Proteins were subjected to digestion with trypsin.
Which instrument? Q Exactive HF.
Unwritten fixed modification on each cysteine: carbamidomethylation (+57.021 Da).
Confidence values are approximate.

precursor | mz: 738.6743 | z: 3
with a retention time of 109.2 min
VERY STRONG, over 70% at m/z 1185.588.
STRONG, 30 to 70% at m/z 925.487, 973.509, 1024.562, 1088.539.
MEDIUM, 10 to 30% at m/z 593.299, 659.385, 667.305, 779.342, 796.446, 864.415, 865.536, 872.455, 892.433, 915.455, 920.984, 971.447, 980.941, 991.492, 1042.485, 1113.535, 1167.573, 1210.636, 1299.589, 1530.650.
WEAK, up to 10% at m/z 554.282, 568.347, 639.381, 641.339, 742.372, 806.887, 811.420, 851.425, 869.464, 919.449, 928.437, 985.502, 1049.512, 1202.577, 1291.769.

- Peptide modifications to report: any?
  No reportable modification.

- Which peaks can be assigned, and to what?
  y12(2+) = 641.34, y7 = 659.39, y14(2+) = 742.37, y8 = 796.45, y15(2+) = 806.89, y16(2+) = 864.42, y9 = 925.49, y18(2+) = 928.44, y10 = 1024.56, y11 = 1210.64

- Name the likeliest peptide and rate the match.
  TEQGADESDAWVEHTAAAVAR - 0.99

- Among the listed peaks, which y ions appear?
  y7, y8, y9, y10, y11, y12, y14, y15, y16 and y18.